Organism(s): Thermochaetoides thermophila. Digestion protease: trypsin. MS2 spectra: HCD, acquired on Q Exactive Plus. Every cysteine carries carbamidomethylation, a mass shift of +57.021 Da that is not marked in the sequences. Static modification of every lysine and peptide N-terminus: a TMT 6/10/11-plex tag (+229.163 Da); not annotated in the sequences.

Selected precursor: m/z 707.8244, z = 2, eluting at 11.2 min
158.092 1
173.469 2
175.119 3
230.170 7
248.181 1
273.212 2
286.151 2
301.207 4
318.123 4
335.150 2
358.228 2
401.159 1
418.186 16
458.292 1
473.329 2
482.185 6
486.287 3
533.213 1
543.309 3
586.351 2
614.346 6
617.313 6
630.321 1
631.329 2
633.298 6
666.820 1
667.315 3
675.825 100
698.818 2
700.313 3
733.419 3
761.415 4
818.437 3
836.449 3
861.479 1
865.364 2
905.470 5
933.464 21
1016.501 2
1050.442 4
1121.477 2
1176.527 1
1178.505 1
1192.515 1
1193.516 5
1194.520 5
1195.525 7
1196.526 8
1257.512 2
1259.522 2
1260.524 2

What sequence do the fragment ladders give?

Taking the precursor at m/z 707.8244 with its charge of 2+, we get a neutral mass of 1413.634 Da.

Beginning at water plus a proton (19.018), read the y ions from the C-terminus:
y1 175.119: +156.101 = R
y2 335.150: +160.031 = C(+57.02)
y3 482.185: +147.035 = M(+15.99)
From the final y ion to the whole peptide (MH+): 932.46 = residues left unassigned

From a start of one proton (1.007), the b ions read from the N-terminal end:
b1 301.207: +300.200 = A with the terminal +229.16
b2 358.228: +57.021 = G
b3 486.287: +128.059 = Q
b4 543.309: +57.022 = G
b5 614.346: +71.037 = A
b6 761.415: +147.069 = F
b7 818.437: +57.022 = G
b8 933.464: +115.027 = a mass that would fit D
Gap between the last b ion and the whole peptide (MH+, less water): 463.17 = residues left unassigned

These steps get as far as AGQGAFG<gap 115.027>M[Oxidation]CR, leaving the gaps open.

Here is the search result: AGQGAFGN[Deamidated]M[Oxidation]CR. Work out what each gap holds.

- N[Deamidated]: calculated 115.027, observed 115.027
The peptide's calculated mass is 1413.633 Da.

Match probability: 0.99
Fragment matches:
y1-NH3 158.092
y1 175.119
whole tag 230.170
a1 273.212
b1 301.207
y2-NH3 318.123
y2 335.150
b2 358.228
y6++ 401.159
y3-CH4SO 418.186
a3 458.292
y3 482.185
b3 486.287
y4-CH4SO 533.213
b4 543.309
a5 586.351
b5 614.346
precursor-CH4SO++ 675.825
precursor-H2O++ 698.818
a6 733.419
b6 761.415
b7 818.437
y8-CH4SO 865.364
a8 905.470
b8 933.464
b9-CH4SO 1016.501
y10-CH4SO 1050.442
b10-CH4SO 1176.527